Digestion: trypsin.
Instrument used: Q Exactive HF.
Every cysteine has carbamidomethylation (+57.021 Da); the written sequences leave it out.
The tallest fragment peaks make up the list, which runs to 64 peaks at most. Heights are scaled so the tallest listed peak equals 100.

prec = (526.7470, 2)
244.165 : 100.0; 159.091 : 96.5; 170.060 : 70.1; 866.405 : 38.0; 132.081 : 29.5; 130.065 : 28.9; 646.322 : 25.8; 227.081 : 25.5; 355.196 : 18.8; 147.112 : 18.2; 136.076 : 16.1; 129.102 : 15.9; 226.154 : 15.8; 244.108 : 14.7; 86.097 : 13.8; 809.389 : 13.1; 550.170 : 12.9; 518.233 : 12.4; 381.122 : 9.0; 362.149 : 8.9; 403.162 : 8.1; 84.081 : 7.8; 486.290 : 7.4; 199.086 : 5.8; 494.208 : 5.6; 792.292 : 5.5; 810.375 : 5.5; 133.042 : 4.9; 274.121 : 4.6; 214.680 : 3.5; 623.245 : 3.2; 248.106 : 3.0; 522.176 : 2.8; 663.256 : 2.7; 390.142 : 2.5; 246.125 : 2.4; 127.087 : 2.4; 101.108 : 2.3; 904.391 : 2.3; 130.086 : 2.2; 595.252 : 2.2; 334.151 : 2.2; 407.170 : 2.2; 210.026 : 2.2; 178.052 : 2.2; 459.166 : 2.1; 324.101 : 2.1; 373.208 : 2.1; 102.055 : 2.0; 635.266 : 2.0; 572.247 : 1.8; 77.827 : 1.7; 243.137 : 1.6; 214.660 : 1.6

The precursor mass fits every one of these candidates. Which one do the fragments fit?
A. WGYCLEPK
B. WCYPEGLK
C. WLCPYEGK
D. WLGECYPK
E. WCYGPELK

A
A count of matched b and y ions gives 9 for A, 2 for B, 2 for C, 3 for D and 3 for E.

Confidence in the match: confident, 99%
Peak identities: 147.112 -> y1+; 244.165 -> y2+; 373.208 -> y3+; 486.290 -> y4+; 646.322 -> y5+; 809.389 -> y6+; 866.405 -> y7+; 244.108 -> b2+; 407.170 -> b3+; 129.102 -> y1-H2O+; 130.086 -> y1-NH3+; 226.154 -> y2-H2O+; 355.196 -> y3-H2O+; 518.233 -> p-NH3++; 246.125 -> int CL-CO; 274.121 -> int CL; 324.101 -> int YC; 381.122 -> int GYC; 403.162 -> int CLE; 494.208 -> int GYCL; 84.081 -> K-NH3 immonium; 86.097 -> L/I immonium; 101.108 -> K immonium; 102.055 -> E immonium; 133.042 -> C(cam) immonium; 136.076 -> Y immonium; 159.091 -> W immonium